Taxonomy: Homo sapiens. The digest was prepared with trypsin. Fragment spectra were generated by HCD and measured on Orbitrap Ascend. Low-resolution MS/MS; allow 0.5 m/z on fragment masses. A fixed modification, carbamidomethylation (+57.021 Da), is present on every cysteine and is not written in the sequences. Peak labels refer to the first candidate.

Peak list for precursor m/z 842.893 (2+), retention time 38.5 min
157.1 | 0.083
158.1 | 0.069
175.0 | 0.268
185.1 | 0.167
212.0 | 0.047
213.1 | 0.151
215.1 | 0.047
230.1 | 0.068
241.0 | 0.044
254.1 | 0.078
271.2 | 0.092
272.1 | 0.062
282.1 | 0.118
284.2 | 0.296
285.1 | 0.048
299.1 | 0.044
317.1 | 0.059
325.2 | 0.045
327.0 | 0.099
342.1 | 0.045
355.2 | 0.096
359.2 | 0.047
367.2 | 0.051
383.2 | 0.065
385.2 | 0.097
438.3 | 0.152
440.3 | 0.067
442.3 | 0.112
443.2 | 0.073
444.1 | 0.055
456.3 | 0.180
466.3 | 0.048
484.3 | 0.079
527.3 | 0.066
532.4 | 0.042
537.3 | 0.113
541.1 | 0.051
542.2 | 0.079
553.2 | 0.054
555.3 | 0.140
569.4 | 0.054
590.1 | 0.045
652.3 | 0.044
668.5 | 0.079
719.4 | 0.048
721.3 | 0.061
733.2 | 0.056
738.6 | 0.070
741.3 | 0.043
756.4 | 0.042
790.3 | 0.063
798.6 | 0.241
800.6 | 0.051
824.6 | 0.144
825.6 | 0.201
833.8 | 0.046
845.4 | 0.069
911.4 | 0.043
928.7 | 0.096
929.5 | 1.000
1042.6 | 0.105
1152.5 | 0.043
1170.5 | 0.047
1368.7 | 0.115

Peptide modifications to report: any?
Yes, it carries a heavy SILAC label on R15.

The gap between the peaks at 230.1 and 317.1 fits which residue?
The step is 87.0; serine (S) has residue mass 87.0 and matches it.

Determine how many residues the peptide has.
15 amino acid residues.

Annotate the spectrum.
y1 +R[Label:13C(6)15N(4)] 185.1, y6 733.2, y8 +PV 929.5, y9 +I 1042.6, y10 +Q 1170.5, y12 +PT 1368.7, b2 +ND 230.1, b3 +S 317.1, b7 756.4, y2-H2O 327.0, y4-NH3 542.2, y8-H2O 911.4, y8-H2O(2+) 456.3, y10-H2O 1152.5, b2-H2O 212.0, b2-NH3 213.1, b3-H2O 299.1

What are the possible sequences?
1. NDSPTQIPVSSDVCR[Label:13C(6)15N(4)] (confidence 0.99)